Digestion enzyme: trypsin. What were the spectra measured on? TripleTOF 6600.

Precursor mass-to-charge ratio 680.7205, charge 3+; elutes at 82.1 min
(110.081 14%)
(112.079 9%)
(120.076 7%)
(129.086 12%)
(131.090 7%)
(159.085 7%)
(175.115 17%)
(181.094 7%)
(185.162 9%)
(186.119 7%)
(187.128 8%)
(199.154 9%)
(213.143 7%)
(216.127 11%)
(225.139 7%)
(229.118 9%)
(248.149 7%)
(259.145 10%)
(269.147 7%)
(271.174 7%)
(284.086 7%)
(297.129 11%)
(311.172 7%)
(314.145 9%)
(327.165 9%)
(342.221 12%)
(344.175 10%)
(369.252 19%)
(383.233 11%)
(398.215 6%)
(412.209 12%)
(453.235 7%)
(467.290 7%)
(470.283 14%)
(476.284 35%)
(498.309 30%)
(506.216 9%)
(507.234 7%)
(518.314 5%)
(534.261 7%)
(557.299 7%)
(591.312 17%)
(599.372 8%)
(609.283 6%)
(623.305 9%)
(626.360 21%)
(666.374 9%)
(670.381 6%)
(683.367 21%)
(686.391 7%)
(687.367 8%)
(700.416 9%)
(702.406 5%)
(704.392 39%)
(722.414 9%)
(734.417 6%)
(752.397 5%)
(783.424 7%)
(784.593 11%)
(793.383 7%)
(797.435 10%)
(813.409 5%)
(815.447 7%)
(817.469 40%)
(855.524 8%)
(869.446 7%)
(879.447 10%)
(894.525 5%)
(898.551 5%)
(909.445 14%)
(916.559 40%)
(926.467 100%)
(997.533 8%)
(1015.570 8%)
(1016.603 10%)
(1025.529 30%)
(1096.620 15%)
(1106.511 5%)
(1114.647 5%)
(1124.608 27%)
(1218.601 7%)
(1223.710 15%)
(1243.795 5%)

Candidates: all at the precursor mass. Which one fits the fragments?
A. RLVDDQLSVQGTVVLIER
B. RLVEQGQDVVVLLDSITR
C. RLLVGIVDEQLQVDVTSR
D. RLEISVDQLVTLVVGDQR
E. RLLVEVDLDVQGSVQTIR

B fits best. How many b and y ions does each candidate match? 0 for A, 10 for B, 0 for C, 0 for D and 0 for E.

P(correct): 99%
Fragment assignments: 229.118 internal VE; 259.145 y2-NH3; 314.145 internal QGQ; 476.284 y4; 498.309 b4; 591.312 y5; 626.360 b5; 670.381 y12-H2O++; 686.391 y6-H2O; 687.367 y6-NH3; 704.392 y6; 817.469 y7; 898.551 y8-H2O; 909.445 b8-NH3; 916.559 y8; 926.467 b8; 1025.529 b9; 1124.608 b10